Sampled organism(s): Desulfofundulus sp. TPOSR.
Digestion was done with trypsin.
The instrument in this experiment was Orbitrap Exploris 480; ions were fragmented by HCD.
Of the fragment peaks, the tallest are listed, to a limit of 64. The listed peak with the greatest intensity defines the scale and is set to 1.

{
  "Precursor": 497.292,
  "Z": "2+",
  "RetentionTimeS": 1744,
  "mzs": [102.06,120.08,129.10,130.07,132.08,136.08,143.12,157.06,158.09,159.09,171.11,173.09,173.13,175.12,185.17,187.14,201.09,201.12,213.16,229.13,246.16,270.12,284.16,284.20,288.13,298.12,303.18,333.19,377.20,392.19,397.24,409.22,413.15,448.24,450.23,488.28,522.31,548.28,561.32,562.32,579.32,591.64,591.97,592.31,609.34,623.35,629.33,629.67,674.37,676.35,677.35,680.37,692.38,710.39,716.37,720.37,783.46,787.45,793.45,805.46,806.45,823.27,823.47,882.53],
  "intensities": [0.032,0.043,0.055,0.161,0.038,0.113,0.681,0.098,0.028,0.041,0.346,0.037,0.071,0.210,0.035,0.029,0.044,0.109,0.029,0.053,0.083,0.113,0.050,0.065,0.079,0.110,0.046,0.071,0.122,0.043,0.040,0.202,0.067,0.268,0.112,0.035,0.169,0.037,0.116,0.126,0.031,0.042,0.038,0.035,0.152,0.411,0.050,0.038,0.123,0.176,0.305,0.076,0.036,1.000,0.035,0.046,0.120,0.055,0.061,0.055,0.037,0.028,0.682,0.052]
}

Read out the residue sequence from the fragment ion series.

Precursor m/z 497.292 at 2+ works out to 992.569 Da neutral mass.

Reading the y ions from the C-terminus, with water plus a proton (19.018) as the start:
y1 175.12: +156.10 = R
y2 246.16: +71.04 = A
y3 409.22: +163.06 = Y
y4 522.31: +113.09 = L/I
y5 623.35: +101.04 = T
y6 710.39: +87.04 = S
y7 823.47: +113.08 = L/I
What is left from the last y ion to MH+: 170.11 = a gap that may be A + V, or G + L/I (this step gives no order)

b ions in order from the N-terminus, measured from a proton (1.007):
b2 171.11: +170.10 = a gap that may be A + V, or G + L/I (this step gives no order)
b3 284.20: +113.09 = L/I

Reading, N- to C-terminus: (170.10 Da)LSTLYAR (unresolved stretches are given as masses). Read L as L or I.

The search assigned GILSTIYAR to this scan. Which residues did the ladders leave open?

Gap 170.10 -> GI (170.106)
The whole peptide comes to 992.565 Da, against 992.569 measured.

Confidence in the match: 99%
Fragment assignments:
710.39 y6
823.47 y7
143.12 a2
623.35 y5
171.11 b2
175.12 y1
409.22 y3
522.31 y4
136.08 Imm-Y
201.12 int LS
246.16 y2
173.13 int LS-28
284.20 b3
805.46 y7-18
229.13 y2-17
303.18 y5-18^2
392.19 y3-17
692.38 y6-18
488.28 prec-18^2
158.09 y1-17
Another precursor seems to contribute: EWDLAMAR, charge 2, m/z 496.24; its peaks: y3 377.20, y4 448.24, y5 561.32, y6 676.35